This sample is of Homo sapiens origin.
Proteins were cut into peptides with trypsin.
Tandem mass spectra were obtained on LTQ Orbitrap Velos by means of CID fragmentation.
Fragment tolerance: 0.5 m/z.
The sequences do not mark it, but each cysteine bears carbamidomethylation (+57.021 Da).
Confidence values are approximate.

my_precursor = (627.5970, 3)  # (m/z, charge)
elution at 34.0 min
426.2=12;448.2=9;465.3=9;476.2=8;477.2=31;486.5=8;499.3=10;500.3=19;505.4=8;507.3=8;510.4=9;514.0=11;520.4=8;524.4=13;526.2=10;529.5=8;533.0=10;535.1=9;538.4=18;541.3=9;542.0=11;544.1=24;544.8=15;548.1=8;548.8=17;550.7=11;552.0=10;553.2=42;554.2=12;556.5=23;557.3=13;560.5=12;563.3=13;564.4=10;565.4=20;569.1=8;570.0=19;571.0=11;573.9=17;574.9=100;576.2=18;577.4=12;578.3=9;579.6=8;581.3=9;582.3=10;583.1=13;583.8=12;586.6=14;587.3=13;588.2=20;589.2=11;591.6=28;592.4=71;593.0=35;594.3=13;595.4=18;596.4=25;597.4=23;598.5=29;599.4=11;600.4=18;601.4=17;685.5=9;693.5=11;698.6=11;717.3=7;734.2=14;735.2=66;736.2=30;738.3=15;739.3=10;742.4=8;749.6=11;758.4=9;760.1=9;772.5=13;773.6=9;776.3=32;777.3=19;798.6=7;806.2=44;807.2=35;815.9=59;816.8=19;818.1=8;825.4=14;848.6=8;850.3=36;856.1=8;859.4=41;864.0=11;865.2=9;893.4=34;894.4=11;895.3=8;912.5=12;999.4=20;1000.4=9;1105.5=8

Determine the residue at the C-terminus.
R (arginine).

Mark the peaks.
477.2 y3, 538.4 b9++, 553.2 y9++, 573.9 b10++, 588.2 y4-H2O or a5, 717.3 y5-H2O, 735.2 y5, 736.2 y5 13C, 776.3 b6, 777.3 b6 13C, 806.2 y6, 815.9 y13++, 859.4 y14++, 893.4 y7, 894.4 y7 13C, 1105.5 y9

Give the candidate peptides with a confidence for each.
YSNK(+8)DCPDSAEEYER(+10)
Posterior probability: 0.99